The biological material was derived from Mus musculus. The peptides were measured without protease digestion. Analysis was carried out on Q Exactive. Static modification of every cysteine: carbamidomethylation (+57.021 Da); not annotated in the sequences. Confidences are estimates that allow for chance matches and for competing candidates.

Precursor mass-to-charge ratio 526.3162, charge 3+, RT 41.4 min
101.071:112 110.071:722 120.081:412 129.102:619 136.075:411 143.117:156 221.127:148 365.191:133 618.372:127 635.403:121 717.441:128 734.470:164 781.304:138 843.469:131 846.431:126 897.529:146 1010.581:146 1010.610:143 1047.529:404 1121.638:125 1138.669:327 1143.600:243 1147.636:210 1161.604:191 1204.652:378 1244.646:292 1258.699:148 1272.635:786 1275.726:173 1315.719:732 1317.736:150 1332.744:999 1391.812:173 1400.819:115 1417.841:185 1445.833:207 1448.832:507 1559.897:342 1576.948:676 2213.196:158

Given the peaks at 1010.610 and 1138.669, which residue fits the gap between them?
gap=128.059; residue=glutamine (Q); residue mass=128.059

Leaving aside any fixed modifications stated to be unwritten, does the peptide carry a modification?
None to report.

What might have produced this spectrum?
KGPRPVVYLQHGLL (confidence 99%)

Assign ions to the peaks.
101.07 = immonium Q, 110.07 = immonium H, 136.08 = immonium Y, 618.37 = b6-NH3, 635.40 = b6, 717.44 = b7-NH3, 734.47 = b7, 843.47 = y7, 897.53 = b8, 1010.61 = b9, 1121.64 = b10-NH3, 1138.67 = b10, 1258.70 = b11-NH3, 1275.73 = b11, 1315.72 = b12-NH3, 1332.74 = b12, 1391.81 = y12, 1417.84 = a13, 1445.83 = b13, 1448.83 = y13

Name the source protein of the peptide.
Lysosomal acid lipase/cholesteryl ester hydrolase (Lipa, Q9Z0M5), residues 74 to 87.

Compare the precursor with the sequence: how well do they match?
The calculated value is m/z 526.3156, and the resulting error is +1.2 ppm.

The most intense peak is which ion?
m/z: 1332.744 | Ion: b12 | Description: the first 12 residues (KGPRPVVYLQHG), charge 1+